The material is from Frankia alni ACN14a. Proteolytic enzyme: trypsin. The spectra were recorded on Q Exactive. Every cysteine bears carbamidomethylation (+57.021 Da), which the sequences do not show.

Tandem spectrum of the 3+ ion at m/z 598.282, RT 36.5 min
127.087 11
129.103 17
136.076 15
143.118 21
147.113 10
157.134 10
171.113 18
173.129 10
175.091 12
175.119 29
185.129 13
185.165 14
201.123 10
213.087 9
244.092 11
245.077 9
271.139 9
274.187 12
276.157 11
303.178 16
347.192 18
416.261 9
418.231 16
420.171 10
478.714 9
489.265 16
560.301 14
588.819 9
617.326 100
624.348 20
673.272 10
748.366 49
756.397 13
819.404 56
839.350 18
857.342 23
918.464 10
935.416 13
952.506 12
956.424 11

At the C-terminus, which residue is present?
Lysine, K.

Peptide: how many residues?
Peptide length = 18 residues.

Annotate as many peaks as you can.
147.113 → y1
276.157 → y2
347.192 → y3
418.231 → y4
489.265 → y5
560.301 → y6
617.326 → y7
748.366 → y8
819.404 → y9
918.464 → y10
171.113 → b2
673.272 → b6
129.103 → y1-H2O
956.424 → b9-H2O
143.118 → a2
173.129 → internal-TV-CO
201.123 → internal-TV
245.077 → internal-DE
271.139 → internal-GAAA

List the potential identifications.
VADEEETTVAMGAAAAEK
Probability: 99%
Close rivals: none close

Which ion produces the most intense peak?
You are looking at y7 at m/z 617.326, which corresponds to the last 7 residues (GAAAAEK), charge 1+.